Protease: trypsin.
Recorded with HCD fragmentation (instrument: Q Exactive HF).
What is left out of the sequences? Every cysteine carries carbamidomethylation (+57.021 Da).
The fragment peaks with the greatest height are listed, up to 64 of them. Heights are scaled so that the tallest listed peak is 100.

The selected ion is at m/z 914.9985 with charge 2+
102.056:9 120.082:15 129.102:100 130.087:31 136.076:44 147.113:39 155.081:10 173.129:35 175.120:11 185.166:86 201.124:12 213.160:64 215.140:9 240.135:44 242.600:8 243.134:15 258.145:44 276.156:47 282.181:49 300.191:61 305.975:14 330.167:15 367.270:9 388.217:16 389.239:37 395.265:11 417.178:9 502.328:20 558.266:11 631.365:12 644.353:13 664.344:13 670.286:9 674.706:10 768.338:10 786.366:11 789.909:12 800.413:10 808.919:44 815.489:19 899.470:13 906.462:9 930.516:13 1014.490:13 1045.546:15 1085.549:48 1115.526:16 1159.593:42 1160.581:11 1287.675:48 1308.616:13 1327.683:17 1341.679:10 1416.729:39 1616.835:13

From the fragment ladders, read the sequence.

With m/z 914.9985 and charge 2+, the precursor has a neutral mass of 1827.982 Da.

y series, reading in from the C-terminus, initial value water plus a proton (19.018):
y1 147.113: +128.095 = K
y2 276.156: +129.043 = E
y3 389.239: +113.083 = L/I
y4 502.328: +113.089 = L/I
y5 631.365: +129.037 = E
y7 815.489: +184.124 = a gap that could be A + L/I
y8 930.516: +115.027 = D
y9 1045.546: +115.030 = D
y10 1159.593: +114.047 = N
y11 1287.675: +128.082 = K
y12 1416.729: +129.054 = E
y14 1616.835: +200.106 = a gap that could be L/I + S, or T + V
From the last y ion to the whole peptide (MH+): 212.15 = a gap that could be L/I + V

b ions read from the N-terminal end; the starting point is a proton (1.007):
b2 213.160: +212.153 = a gap that could be L/I + V
b3 300.191: +87.031 = S
b ion 899.470: +599.279 = a gap, not read here
b ion 1014.490: +115.020 = D

Between the cleavages of b 300.191 and y 1416.729, by the precursor mass: 113.08 = L/I

So far the sequence reads <212.153>SLEKNDD<184.124>ELLEK, with masses in place of the unread parts. Read L as L or I.

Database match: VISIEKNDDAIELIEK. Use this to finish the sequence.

- VI: calculated 212.152, observed 212.153
- AI: calculated 184.121, observed 184.124
The whole peptide comes to 1827.983 Da, against 1827.982 measured.

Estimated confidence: secure
Fragment assignments: {"y1 +K": 147.113, "y2 +E": 276.156, "y3 +I": 389.239, "y4 +L": 502.328, "y5 +E": 631.365, "y7 +AI": 815.489, "y8 +D": 930.516, "y9 +D": 1045.546, "y10 +N": 1159.593, "y11 +K": 1287.675, "y11++": 644.353, "y12 +E": 1416.729, "y14 +SI": 1616.835, "y14++": 808.919, "b2 +VI": 213.160, "b3 +S": 300.191, "b8": 899.470, "b9 +D": 1014.490, "b10 +A": 1085.549, "b12 +IE": 1327.683, "b12++": 664.344, "y1-H2O": 129.102, "y1-NH3": 130.087, "y2-H2O": 258.145, "y14-NH3++": 800.413, "b3-H2O": 282.181, "b4-H2O": 395.265, "a2": 185.166, "int IS-CO": 173.129, "int IS": 201.124, "int IE-CO": 215.140, "int IE": 243.134, "int SIE": 330.167, "imm. E": 102.056}